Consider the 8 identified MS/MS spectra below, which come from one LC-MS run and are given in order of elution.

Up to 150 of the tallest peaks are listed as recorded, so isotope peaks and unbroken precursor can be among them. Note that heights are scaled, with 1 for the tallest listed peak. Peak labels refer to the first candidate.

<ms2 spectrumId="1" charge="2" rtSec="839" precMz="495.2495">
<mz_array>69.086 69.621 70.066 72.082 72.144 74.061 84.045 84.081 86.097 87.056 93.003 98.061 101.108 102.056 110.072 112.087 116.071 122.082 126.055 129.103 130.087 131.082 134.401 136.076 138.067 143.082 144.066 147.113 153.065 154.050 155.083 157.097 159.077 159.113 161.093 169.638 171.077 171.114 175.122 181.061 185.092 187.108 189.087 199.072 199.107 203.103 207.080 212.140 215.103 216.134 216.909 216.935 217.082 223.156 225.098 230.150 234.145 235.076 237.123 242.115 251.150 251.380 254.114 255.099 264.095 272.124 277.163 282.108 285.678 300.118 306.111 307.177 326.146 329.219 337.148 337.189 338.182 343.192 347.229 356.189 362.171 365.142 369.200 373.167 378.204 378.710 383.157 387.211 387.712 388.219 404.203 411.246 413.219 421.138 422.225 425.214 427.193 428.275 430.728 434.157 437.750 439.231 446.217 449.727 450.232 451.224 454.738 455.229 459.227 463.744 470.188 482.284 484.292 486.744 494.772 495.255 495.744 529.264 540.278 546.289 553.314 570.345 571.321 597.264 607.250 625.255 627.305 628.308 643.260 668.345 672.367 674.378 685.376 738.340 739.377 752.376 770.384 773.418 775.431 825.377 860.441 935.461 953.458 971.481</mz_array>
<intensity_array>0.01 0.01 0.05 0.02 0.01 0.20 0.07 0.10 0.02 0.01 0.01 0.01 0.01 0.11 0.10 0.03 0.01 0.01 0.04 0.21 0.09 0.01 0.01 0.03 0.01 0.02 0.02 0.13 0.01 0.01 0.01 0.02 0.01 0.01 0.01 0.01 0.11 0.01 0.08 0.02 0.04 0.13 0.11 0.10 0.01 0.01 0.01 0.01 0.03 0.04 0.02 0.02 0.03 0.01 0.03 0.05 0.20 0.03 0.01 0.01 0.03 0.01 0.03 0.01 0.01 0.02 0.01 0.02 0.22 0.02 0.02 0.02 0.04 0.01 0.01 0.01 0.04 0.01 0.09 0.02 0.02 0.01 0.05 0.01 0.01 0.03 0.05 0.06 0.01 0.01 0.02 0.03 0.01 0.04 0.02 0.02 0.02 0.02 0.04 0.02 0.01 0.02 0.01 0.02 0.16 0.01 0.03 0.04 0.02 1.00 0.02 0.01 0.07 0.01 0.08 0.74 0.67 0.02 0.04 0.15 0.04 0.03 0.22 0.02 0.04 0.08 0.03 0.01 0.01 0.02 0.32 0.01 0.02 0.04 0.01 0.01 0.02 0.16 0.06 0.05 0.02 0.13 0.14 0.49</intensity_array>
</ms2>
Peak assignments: 74.061 is imm T, 84.045 is imm E-H2O, 84.081 is imm K-NH3, 86.097 is imm L/I, 101.108 is imm K, 102.056 is a1, 110.072 is imm H, 129.103 is y1-H2O, 130.087 is y1-NH3, 147.113 is y1, 189.087 is a2, 199.072 is b2-H2O, 216.134 is y2-H2O, 217.082 is b2, 234.145 is y2, 300.118 is b3-H2O, 326.146 is int(TSH), 329.219 is y3-H2O, 338.182 is int(SHI), 347.229 is y3, 378.204 is y7-H2O(2+), 387.211 is y7(2+), 387.712 is y7(2+) isotope, 425.214 is int(SHIS), 427.193 is int(TTSH), 430.728 is y8(2+), 439.231 is int(TSHI), 484.292 is y4, 553.314 is y5-H2O, 571.321 is y5, 625.255 is b6-H2O, 672.367 is y6, 738.340 is b7-H2O, 773.418 is y7, 825.377 is b8-H2O, 860.441 is y8
Best candidate: ESTTSHISK
Probability: 99%
Calculated mass: 988.4825 Da; Precursor error: +1.9 ppm

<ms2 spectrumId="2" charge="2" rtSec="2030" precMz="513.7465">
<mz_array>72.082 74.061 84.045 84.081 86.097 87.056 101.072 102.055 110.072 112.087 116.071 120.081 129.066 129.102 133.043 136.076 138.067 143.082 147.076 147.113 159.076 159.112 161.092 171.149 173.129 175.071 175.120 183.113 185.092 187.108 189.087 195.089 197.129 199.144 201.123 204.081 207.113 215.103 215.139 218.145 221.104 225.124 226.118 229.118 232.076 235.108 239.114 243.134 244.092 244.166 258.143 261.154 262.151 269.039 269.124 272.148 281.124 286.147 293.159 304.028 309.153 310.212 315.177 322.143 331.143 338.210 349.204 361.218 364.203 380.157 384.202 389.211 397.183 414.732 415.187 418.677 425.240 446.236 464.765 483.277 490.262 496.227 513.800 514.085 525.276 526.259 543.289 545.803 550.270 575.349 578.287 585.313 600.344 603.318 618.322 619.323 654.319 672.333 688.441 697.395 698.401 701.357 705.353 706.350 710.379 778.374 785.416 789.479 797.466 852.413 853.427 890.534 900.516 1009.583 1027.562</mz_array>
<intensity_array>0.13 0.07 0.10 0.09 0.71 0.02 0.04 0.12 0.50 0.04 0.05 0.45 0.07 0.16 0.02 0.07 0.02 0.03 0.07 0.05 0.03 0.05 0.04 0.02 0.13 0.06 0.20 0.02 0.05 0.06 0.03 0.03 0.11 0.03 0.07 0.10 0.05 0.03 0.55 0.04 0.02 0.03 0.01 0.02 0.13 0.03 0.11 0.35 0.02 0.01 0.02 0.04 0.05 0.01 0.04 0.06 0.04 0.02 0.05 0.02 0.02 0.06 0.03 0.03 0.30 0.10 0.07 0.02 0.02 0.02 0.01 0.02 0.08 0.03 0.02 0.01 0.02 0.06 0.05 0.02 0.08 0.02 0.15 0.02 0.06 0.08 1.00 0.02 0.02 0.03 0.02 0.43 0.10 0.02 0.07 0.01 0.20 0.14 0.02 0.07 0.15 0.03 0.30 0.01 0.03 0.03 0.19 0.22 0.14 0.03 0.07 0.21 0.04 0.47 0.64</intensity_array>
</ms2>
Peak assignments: 72.082 is imm V, 84.045 is imm E-H2O, 101.072 is imm Q, 102.055 is imm E, 112.087 is imm R-NH3, 120.081 is imm F, 147.076 is a2, 175.071 is b2, 175.120 is y1, 262.151 is y2, 322.143 is b3, 361.218 is y3, 490.262 is y4, 618.322 is y5, 619.323 is y5 isotope, 705.353 is y6, 706.350 is y6 isotope, 852.413 is y7
Best candidate: SSFSQEVSR
Probability: 90%
Calculated mass: 1025.4778 Da; Precursor error: +0.6 ppm

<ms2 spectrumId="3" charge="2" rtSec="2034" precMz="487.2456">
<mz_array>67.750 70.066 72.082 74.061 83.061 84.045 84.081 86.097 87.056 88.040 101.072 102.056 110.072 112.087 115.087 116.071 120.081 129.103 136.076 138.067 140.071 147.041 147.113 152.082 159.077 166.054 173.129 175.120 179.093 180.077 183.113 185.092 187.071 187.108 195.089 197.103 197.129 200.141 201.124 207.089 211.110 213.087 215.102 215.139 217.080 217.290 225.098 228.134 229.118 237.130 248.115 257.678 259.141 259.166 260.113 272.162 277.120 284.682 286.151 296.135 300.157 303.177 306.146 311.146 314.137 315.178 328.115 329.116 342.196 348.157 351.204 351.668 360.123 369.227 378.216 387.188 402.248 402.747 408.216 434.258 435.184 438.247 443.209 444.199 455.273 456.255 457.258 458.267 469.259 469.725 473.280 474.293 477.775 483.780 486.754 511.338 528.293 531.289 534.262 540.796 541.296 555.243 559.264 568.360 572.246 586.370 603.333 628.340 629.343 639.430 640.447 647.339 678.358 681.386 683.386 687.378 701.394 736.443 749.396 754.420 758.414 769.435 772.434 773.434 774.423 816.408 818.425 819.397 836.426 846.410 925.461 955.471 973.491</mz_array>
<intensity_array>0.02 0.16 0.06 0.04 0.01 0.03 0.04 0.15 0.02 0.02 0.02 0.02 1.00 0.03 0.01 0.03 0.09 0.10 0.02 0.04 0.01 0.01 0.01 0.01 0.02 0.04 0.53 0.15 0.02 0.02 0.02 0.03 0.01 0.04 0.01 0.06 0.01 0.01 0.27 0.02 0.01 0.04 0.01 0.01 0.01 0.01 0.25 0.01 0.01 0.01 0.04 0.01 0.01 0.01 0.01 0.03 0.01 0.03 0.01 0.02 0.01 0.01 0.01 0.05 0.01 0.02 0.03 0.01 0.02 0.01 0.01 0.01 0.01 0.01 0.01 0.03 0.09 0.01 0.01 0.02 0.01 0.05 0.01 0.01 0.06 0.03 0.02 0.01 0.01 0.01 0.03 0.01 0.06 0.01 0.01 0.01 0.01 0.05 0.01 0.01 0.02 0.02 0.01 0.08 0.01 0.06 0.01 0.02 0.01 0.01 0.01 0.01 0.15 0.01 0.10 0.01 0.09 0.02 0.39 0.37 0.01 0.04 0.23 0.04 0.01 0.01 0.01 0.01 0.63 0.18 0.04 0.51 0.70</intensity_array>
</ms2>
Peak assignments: 72.082 is imm V, 84.045 is imm E-H2O, 102.056 is imm E, 110.072 is imm H, 112.087 is imm R-NH3, 120.081 is imm F, 175.120 is y1, 197.103 is a2, 207.089 is b2-H2O, 225.098 is b2, 228.134 is int(VGA), 286.151 is y3-NH3, 296.135 is b3, 303.177 is y3, 306.146 is int(SAF), 348.157 is int(AFE), 402.248 is y4, 435.184 is int(SAFE), 443.209 is b4, 531.289 is y5, 572.246 is b5, 678.358 is y6, 749.396 is y7, 819.397 is y8-NH3, 836.426 is y8, 973.491 is precursor
Best candidate: HSAFEVGAR
Probability: 99%
Calculated mass: 972.4777 Da; Precursor error: -1.1 ppm

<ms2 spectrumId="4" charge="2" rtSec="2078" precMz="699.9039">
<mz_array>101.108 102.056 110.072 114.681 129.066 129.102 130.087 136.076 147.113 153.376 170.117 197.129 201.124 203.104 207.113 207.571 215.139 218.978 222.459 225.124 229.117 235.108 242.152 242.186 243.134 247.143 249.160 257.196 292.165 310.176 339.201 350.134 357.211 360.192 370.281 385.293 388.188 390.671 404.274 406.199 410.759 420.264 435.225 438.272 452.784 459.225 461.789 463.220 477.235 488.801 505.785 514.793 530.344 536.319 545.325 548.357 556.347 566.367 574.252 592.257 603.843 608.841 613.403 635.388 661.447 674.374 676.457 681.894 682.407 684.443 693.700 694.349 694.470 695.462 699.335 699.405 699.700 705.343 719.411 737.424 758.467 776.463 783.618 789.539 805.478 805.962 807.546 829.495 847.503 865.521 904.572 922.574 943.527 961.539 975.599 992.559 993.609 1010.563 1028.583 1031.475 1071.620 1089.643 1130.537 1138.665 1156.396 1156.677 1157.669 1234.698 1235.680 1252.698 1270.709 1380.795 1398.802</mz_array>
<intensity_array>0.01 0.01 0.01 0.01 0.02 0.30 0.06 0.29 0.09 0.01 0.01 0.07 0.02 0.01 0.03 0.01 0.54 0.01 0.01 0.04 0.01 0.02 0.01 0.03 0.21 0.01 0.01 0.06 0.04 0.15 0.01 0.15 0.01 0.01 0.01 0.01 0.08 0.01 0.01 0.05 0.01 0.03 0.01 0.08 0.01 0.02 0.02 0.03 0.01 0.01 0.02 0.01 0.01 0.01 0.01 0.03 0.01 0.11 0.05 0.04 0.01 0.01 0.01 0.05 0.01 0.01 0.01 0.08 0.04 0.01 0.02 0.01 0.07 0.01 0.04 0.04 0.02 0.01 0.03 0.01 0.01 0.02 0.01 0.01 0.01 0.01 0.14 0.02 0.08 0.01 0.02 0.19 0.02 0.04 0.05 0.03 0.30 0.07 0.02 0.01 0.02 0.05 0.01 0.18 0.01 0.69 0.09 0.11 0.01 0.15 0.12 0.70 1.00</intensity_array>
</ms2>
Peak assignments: 101.108 is imm K, 102.056 is a1, 129.102 is y1-H2O, 130.087 is y1-NH3, 136.076 is imm Y, 147.113 is y1, 201.124 is int(DL-CO), 207.113 is int(YA-CO), 215.139 is a2, 225.124 is b2-H2O, 229.117 is int(DL), 235.108 is int(YA), 242.186 is int(LK), 243.134 is b2, 257.196 is int(KK), 292.165 is y2-H2O, 310.176 is y2, 350.134 is int(YAD), 357.211 is int(DLK), 370.281 is int(LKK), 385.293 is int(KKK), 388.188 is b3-H2O, 404.274 is y6(2+), 406.199 is b3, 420.264 is y3-H2O, 438.272 is y3, 452.784 is y7-H2O(2+), 459.225 is b4-H2O, 461.789 is y7(2+), 463.220 is int(IYAD), 477.235 is b4, 488.801 is y8-NH3(2+), 536.319 is b9-H2O(2+), 545.325 is b9(2+), 548.357 is y4-H2O, 566.367 is y4, 574.252 is b5-H2O, 592.257 is b5, 635.388 is y10(2+), 694.470 is y5, 705.343 is b6, 807.546 is y6, 904.572 is y7-H2O, 922.574 is y7, 943.527 is b8-H2O, 961.539 is b8, 975.599 is y8-H2O, 993.609 is y8, 1071.620 is b9-H2O, 1089.643 is b9, 1138.665 is y9-H2O, 1156.677 is y9, 1234.698 is b10-H2O, 1235.680 is b10-NH3, 1252.698 is b10, 1398.802 is precursor
Best candidate: EIYADLKKKYK
Probability: 99%
Calculated mass: 1397.7919 Da; Precursor error: +1.0 ppm

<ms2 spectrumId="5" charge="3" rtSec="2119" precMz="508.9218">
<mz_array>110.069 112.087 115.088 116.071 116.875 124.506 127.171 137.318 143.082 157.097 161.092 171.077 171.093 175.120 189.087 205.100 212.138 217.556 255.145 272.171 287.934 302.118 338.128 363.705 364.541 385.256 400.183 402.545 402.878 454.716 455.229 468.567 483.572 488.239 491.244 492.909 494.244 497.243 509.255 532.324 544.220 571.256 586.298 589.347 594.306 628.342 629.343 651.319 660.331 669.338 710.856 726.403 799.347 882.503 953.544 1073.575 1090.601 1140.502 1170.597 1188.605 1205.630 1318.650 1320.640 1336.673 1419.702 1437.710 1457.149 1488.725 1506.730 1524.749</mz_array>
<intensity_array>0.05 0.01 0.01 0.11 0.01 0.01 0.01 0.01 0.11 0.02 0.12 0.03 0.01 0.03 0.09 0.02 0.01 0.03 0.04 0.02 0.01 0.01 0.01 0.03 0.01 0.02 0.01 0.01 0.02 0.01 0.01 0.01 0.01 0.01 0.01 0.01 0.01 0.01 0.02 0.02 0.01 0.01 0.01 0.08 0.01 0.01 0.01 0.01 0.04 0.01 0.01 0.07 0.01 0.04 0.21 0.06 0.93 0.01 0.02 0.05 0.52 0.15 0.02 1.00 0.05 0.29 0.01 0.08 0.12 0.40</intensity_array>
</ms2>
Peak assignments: 110.069 is imm H, 112.087 is imm R-NH3, 161.092 is a2, 171.077 is b2-H2O, 175.120 is y1, 189.087 is b2, 255.145 is y2-NH3, 272.171 is y2, 302.118 is b3-H2O, 363.705 is y6(2+), 385.256 is y3, 400.183 is b7(2+), 402.545 is y10(3+), 532.324 is y4, 589.347 is y5, 594.306 is y10-H2O(2+), 660.331 is y11-NH3(2+), 710.856 is y12-NH3(2+), 726.403 is y6, 799.347 is b7, 882.503 is y7, 953.544 is y8, 1073.575 is y9-NH3, 1090.601 is y9, 1140.502 is b10, 1188.605 is y10-NH3, 1205.630 is y10, 1318.650 is y11-H2O, 1336.673 is y11, 1419.702 is y12-H2O, 1437.710 is y12, 1524.749 is precursor
Best candidate: STMDHARHGFLPR
Probability: 99%
Calculated mass: 1523.7416 Da; Precursor error: +1.3 ppm

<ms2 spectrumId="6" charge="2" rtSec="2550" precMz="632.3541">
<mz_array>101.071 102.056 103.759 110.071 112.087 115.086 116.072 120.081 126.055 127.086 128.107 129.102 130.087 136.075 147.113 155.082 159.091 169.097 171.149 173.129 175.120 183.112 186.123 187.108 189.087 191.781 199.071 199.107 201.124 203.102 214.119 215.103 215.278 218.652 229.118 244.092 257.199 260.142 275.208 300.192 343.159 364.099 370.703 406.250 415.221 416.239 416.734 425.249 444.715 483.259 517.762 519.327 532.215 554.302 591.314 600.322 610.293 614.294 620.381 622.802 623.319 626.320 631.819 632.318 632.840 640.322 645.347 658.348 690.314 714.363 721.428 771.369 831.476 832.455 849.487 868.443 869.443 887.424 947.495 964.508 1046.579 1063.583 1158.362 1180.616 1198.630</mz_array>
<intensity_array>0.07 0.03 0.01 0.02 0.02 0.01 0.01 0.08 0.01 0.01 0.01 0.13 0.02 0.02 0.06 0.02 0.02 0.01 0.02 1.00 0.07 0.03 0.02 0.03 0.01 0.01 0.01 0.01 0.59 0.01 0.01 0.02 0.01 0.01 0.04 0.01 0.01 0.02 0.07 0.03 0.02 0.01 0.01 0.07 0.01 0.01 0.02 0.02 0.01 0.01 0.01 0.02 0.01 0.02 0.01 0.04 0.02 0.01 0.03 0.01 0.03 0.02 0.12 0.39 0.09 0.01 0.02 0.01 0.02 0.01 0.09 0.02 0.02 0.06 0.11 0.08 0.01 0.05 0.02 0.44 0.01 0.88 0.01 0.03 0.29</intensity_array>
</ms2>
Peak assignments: 101.071 is imm Q, 129.102 is y1-H2O, 130.087 is y1-NH3, 147.113 is y1, 173.129 is a2, 183.112 is b2-H2O, 187.108 is int(VD-CO), 201.124 is b2, 203.102 is int(TT), 215.103 is int(VD), 244.092 is int(DQ), 257.199 is y2-H2O, 260.142 is int(MK), 275.208 is y2, 300.192 is b3, 343.159 is int(VDQ), 406.250 is y3, 415.221 is b4, 416.239 is y7-H2O(2+), 416.734 is y7-NH3(2+), 425.249 is y7(2+), 519.327 is y4, 620.381 is y5, 626.320 is b6-H2O, 721.428 is y6, 831.476 is y7-H2O, 832.455 is y7-NH3, 849.487 is y7, 947.495 is y8-NH3, 964.508 is y8, 1063.583 is y9
Best candidate: TVVDQTTLMKK
Probability: 99%
Calculated mass: 1262.6904 Da; Precursor error: +2.5 ppm

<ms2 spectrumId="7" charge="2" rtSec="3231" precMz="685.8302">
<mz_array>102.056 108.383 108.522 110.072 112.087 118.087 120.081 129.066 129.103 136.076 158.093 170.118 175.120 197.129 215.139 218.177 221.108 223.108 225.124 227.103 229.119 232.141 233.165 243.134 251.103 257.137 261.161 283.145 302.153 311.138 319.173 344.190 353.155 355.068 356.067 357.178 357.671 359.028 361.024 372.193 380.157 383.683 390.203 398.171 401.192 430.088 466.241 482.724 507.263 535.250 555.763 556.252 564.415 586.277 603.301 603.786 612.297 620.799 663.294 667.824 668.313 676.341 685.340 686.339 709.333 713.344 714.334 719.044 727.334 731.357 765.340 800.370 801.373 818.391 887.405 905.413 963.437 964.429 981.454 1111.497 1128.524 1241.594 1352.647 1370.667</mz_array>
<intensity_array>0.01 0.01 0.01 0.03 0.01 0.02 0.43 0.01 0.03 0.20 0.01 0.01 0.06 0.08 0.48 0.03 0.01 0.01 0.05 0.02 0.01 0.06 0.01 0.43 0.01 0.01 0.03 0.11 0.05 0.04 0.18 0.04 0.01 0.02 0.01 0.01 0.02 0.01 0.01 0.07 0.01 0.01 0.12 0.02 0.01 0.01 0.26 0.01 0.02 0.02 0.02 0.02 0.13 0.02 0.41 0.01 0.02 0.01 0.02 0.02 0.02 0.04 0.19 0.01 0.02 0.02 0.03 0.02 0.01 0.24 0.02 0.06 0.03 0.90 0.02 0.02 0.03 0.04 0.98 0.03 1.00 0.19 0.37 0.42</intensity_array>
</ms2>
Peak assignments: 102.056 is a1, 110.072 is imm H, 112.087 is imm R-NH3, 120.081 is imm F, 136.076 is imm Y, 158.093 is y1-NH3, 175.120 is y1, 215.139 is a2, 223.108 is int(YS-CO), 225.124 is b2-H2O, 232.141 is y2, 233.165 is int(LF-CO), 243.134 is b2, 251.103 is int(YS), 261.161 is int(LF), 283.145 is int(FY-CO), 302.153 is y5(2+), 311.138 is int(FY), 319.173 is y3, 353.155 is int(SQH), 357.178 is y6-H2O(2+), 357.671 is y6-NH3(2+), 372.193 is b3-H2O, 390.203 is b3, 398.171 is int(FYS), 466.241 is y4, 535.250 is b4-H2O, 555.763 is y9-H2O(2+), 556.252 is y9-NH3(2+), 586.277 is y5-NH3, 603.301 is y5, 612.297 is y10-H2O(2+), 713.344 is y6-H2O, 714.334 is y6-NH3, 731.357 is y6, 818.391 is y7, 887.405 is b7-H2O, 905.413 is b7, 963.437 is y8-H2O, 964.429 is y8-NH3, 981.454 is y8, 1111.497 is y9-NH3, 1128.524 is y9
Best candidate: ELFYSQHFSGR
Probability: 99%
Calculated mass: 1369.6415 Da; Precursor error: +3.2 ppm

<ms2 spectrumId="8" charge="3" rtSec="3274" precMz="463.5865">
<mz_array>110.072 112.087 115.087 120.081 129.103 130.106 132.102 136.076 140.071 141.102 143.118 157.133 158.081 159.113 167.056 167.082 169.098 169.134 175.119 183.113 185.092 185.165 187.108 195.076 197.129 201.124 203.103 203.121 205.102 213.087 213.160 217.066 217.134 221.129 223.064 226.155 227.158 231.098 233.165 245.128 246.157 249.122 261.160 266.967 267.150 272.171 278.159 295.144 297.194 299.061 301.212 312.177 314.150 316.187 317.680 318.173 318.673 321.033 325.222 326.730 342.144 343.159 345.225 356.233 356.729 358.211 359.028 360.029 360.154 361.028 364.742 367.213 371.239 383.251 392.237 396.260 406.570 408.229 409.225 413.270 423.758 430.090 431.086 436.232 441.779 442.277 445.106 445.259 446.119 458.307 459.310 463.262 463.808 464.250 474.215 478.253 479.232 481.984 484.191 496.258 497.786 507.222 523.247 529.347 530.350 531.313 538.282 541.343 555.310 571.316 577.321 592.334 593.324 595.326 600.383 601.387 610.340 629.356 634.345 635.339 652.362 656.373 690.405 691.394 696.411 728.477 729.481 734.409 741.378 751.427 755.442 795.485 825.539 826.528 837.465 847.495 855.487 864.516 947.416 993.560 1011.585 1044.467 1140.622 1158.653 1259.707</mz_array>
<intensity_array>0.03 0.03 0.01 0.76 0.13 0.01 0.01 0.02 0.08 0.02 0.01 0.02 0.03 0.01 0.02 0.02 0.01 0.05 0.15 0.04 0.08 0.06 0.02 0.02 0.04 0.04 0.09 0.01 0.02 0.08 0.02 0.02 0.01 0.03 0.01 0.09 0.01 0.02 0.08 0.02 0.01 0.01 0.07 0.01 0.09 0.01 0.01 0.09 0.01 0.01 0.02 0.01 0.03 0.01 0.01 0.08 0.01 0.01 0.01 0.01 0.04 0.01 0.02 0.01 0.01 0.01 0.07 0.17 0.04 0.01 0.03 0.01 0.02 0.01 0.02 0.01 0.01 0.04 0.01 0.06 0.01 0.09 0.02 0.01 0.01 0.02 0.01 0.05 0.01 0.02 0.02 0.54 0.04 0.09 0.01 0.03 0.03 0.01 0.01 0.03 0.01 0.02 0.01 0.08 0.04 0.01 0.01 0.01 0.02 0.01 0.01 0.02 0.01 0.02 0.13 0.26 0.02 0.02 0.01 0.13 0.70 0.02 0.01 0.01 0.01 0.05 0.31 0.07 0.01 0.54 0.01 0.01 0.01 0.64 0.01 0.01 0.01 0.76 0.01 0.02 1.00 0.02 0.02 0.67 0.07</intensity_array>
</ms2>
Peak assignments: 110.072 is imm H, 112.087 is imm R-NH3, 120.081 is imm F, 167.082 is int(PS-H2O), 169.134 is int(VP-CO), 175.119 is y1, 185.092 is int(PS), 185.165 is int(IV-CO), 197.129 is int(VP), 203.103 is a2, 213.087 is b2-H2O, 213.160 is int(IV), 221.129 is int(TF-CO), 231.098 is b2, 233.165 is int(FI-CO), 249.122 is int(TF), 261.160 is int(FI), 267.150 is int(FF-CO), 278.159 is y4(2+), 295.144 is int(FF), 317.680 is y5-H2O(2+), 318.173 is y5-NH3(2+), 318.673 is y5-NH3(2+) isotope, 360.154 is b3-H2O, 367.213 is y6-H2O(2+), 408.229 is int(FFI), 423.758 is y7-H2O(2+), 478.253 is int(PSHR), 497.786 is y8-NH3(2+), 507.222 is b4-H2O, 538.282 is y4-NH3, 555.310 is y4, 571.316 is y9-NH3(2+), 634.345 is y5-H2O, 635.339 is y5-NH3, 652.362 is y5, 734.409 is y6-NH3, 751.427 is y6, 847.495 is y7-NH3, 864.516 is y7, 993.560 is y8-H2O, 1011.585 is y8, 1158.653 is y9, 1259.707 is y10
Best candidate: ETFFIVPSHRR
Probability: 99%
Calculated mass: 1387.7361 Da; Precursor error: +1.2 ppm

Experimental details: In terms of species, the sample is from Homo sapiens. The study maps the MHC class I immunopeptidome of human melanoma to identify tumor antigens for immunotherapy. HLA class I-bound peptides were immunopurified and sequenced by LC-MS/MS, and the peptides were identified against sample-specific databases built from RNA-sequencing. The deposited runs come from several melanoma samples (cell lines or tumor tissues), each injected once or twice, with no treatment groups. The spectra come from peptides that were not subjected to protease digestion. Spectra from orbitrap.